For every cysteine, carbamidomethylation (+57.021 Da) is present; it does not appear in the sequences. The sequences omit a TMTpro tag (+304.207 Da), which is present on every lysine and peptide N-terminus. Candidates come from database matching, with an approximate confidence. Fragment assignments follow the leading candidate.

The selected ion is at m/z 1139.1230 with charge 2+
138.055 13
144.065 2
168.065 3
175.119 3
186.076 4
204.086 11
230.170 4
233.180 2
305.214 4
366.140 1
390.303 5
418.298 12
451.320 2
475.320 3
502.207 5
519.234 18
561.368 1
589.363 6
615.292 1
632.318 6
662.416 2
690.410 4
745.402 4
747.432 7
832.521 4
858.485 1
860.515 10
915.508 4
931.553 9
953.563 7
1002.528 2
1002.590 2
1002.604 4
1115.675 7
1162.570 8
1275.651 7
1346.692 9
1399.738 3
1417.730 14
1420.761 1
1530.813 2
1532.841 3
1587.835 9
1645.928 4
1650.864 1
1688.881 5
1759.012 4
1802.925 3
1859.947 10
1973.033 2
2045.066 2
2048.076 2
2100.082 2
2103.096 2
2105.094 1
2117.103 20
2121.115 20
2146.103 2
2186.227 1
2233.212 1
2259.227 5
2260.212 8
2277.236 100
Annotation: y1+ +R = 175.119, y4+ +PSC = 519.234, y5+ +L = 632.318, y6+ +L = 745.402, y7+ +L = 858.485, y8+ +G = 915.508, y10+ +CS = 1162.570, y11+ +L = 1275.651, y12+ +A = 1346.692, y13+ +A = 1417.730, y14+ +I = 1530.813, y15+ +G = 1587.835, y16+ +T = 1688.881, y17+ +N = 1802.925, y18+ +G = 1859.947, b1+ +L = 418.298, b2+ +G = 475.320, b3+ +N = 589.363, b4+ +T = 690.410, b5+ +G = 747.432, b6+ +I = 860.515, b7+ +A = 931.553, b8+ +A = 1002.590, b9+ +L = 1115.675, b13+ = 1532.841, b14+ +L = 1645.928, b15+ +L = 1759.012, y4-NH3+ = 502.207, y5-NH3+ = 615.292, a1+ = 390.303, a3+ = 561.368, a4+ = 662.416, a6+ = 832.521, parent+ = 2277.236, intact tag = 305.214
Sequence: LGNTGIAALCSGLLLPSCR [very strong]
Mods: only the fixed ones
Calculated mass: 2276.2305 Da
Matched intensity: 70%
Bond coverage: 15 of 18
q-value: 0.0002
From protein: Ribonuclease inhibitor (Rnh1, P29315)
Precursor neutral mass: 2276.231 Da
Order not shown by the fragments: C10-S11, P16-C18

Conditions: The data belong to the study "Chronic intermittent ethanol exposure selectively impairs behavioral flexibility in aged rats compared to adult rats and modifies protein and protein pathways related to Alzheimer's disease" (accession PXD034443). The sample material stems from Rattus norvegicus. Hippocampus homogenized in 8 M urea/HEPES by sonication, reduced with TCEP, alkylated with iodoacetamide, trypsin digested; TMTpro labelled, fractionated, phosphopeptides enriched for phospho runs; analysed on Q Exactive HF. Conditions of this sample: material: hippocampus; time: young adult (8 weeks old at start); tmt mix: ethanol gavage and water gavage rats; fraction: 21. Digestion enzyme: trypsin. Mass spectrometer: Q Exactive HF.